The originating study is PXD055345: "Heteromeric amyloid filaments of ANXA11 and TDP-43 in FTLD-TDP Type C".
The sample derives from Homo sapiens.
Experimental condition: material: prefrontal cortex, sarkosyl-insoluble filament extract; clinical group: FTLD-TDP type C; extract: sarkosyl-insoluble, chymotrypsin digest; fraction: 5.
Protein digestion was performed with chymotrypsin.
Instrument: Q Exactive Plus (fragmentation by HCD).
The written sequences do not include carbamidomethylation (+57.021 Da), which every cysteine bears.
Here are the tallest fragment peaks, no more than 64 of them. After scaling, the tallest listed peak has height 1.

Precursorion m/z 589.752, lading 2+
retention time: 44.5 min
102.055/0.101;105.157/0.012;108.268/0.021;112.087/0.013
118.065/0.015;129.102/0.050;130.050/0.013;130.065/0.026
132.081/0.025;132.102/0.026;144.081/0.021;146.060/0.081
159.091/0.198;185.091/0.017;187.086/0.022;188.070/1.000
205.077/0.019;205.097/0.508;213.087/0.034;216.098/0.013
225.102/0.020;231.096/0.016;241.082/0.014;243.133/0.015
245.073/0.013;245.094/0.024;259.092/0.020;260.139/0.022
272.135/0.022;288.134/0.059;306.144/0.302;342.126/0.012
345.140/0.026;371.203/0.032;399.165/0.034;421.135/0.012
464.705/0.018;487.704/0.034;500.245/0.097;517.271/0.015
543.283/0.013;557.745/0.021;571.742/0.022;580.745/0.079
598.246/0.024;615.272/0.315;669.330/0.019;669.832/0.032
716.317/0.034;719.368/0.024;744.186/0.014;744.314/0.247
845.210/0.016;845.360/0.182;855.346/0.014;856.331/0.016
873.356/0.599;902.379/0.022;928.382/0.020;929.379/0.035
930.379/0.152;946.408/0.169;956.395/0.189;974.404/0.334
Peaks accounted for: 205.097 (y1), 306.144 (y2), 272.135 (b2), 371.203 (b3), 500.245 (b4), 615.272 (b5), 744.314 (b6), 873.356 (b7), 974.404 (b8), 487.704 (b8++), 187.086 (y1-H2O), 288.134 (y2-H2O), 598.246 (b5-NH3), 855.346 (b7-H2O), 856.331 (b7-NH3), 956.395 (b8-H2O), 716.317 (a6), 845.360 (a7), 946.408 (a8), 580.745 (precursor-H2O++), 213.087 (int ET-H2O), 231.096 (int ET), 241.082 (int EE-H2O), 259.092 (int EE), 102.055 (E immonium), 112.087 (R-NH3 immonium), 159.091 (W immonium)
Candidates, best first: {"RDVEDEETW": "firm"}
PTMs: none
Chemical formula: C49H71N13O21
Calculated monoisotopic mass: 1177.4887 Da
Bonds covered: 7 of 8
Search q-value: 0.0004
Protein: Spectrin alpha chain, non-erythrocytic 1 (SPTAN1, Q13813)
Neutral mass: 1177.489 Da